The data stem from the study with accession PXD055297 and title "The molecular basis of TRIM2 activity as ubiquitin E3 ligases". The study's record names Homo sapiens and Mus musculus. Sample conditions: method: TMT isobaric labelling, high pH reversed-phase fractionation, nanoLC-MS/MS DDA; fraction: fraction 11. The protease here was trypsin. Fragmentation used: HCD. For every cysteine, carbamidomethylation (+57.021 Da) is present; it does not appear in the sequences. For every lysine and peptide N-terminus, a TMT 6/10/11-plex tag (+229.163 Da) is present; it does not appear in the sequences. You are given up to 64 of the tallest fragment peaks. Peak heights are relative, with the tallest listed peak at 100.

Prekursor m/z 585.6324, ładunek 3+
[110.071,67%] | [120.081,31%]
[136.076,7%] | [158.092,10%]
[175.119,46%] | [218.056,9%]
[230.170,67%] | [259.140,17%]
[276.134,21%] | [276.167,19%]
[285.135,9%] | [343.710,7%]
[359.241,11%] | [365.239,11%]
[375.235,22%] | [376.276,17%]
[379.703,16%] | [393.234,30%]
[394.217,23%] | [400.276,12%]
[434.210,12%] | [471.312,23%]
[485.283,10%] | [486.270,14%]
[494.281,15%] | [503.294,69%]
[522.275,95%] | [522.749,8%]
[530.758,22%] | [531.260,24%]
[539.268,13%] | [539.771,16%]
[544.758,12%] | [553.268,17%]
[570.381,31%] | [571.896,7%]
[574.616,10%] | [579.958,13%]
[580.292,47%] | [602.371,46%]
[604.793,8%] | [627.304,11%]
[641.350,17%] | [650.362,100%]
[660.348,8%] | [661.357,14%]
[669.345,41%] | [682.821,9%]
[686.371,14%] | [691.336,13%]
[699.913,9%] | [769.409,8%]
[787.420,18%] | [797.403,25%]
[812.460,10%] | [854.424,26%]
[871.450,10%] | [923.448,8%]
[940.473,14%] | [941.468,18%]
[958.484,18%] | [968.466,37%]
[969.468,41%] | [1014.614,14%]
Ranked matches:
1. YEFQGNHFQVTR - 99%
Elemental formula: C77[13C]4H116N21[15N]O22
Error: +0.8 ppm
Explained intensity: 67%
Cleavages seen: 11 of 11
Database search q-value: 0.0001
Neutral mass: 1753.875 Da
Residues the ladder does not order: none
Annotation: 650.36 is y5 | 522.28 is b2 | 503.29 is y4 | 110.07 is immonium H | 230.17 is cleaved tag | 175.12 is y1 | 969.47 is b6 isotope | 669.35 is b3 | 968.47 is b6 | 120.08 is immonium F | 393.23 is b1 | 854.42 is b5 | 797.40 is b4 | 394.22 is y6 2+ | 375.24 is y3 | 276.13 is internal-FQ | 276.17 is y2 | 787.42 is y6 | 958.48 is y8 | 553.27 is b7 2+ | 259.14 is y2-NH3 | 641.35 is a3 | 494.28 is a2 | 486.27 is y4-NH3 | 940.47 is y8-H2O | 579.96 is prec-NH3 3+ | 544.76 is b7-NH3 2+ | 365.24 is a1 | 158.09 is y1-NH3 | 485.28 is y4-H2O | 285.14 is internal-HF | 769.41 is y6-H2O | 136.08 is immonium Y